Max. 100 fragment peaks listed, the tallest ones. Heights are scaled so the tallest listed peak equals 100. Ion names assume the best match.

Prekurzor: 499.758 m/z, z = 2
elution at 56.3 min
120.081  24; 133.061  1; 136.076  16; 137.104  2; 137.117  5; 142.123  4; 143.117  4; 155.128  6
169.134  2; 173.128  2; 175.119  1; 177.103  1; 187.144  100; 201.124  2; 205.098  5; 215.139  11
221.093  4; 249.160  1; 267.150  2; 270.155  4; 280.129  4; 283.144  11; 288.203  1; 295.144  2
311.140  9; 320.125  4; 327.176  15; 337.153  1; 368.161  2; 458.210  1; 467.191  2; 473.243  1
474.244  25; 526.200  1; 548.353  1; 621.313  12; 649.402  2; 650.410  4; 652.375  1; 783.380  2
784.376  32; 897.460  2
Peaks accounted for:
y1 +K[+8.0142] 155.13
y2 +D 270.16
y3 +G 327.18
y4 +F 474.24
y5 +F 621.31
y6 +Y 784.38
y7 +I 897.46
b2 +TI 215.14
y1-H2O 137.12
a2 187.14
int FG-CO 177.10
int FG 205.10
int FF-CO 267.15
int YF-CO 283.14
int FF 295.14
int YF 311.14
int FGD 320.13
int YFF 458.21
int FFGD 467.19
Imm-F 120.08
Imm-Y 136.08
Best match: TIYFFGDK[+8.0142]
Match confidence: 0.99
Modified residues: a heavy SILAC label on K8; Calculated mass: 997.5000 Da; Share of listed intensity explained: 87%; Organism: Homo sapiens; Measured neutral mass: 997.501 Da; Stretches of unproven order: none

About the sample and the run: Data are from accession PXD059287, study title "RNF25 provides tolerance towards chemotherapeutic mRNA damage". Species of origin: Homo sapiens. Conditions of this sample: strain: HAP1; material: cells; dose: 5 µM; time: 4 hours; extract: diGly (ubiquitin remnant) peptide enrichment. Proteolytic enzyme: trypsin. Spectra were acquired by HCD fragmentation; the instrument was Q Exactive Plus.